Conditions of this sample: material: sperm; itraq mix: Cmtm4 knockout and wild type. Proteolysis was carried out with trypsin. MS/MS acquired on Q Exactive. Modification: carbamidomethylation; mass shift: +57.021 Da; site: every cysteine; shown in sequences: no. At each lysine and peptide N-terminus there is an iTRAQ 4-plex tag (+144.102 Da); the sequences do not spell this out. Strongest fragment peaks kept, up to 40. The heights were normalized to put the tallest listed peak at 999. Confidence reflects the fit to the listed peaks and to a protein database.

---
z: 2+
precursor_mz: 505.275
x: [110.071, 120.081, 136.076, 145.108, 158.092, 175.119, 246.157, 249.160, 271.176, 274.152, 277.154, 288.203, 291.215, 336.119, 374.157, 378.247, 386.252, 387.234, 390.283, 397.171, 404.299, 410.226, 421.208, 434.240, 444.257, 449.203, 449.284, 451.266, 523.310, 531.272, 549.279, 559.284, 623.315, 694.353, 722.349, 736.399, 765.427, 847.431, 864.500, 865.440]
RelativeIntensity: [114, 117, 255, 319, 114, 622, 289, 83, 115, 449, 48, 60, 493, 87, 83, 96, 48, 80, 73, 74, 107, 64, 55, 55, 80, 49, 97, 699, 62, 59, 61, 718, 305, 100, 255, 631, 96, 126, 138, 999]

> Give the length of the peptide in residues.
Its length is 7 residues.

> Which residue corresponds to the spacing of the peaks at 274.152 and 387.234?
It works out to 113.082, which fits leucine or isoleucine (L/I) (residue mass 113.084).

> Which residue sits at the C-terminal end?
R, arginine.

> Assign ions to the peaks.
{"b4": 559.28, "y3": 451.27, "y6": 736.40, "y1": 175.12, "b1": 274.15, "tag ion": 145.11, "y5": 623.32, "a1": 246.16, "b5": 722.35, "immonium Y": 136.08, "y2-NH3": 271.18, "y1-NH3": 158.09, "a5": 694.35, "int(GDY)": 336.12, "int(YI-CO)": 249.16, "b3": 444.26, "b2": 387.23, "y2": 288.20, "y3-NH3": 434.24, "int(IGDY)": 449.20, "int(YI)": 277.15}

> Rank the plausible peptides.
EIGDYIR (0.99)

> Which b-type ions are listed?
b1, b2, b3, b4 and b5.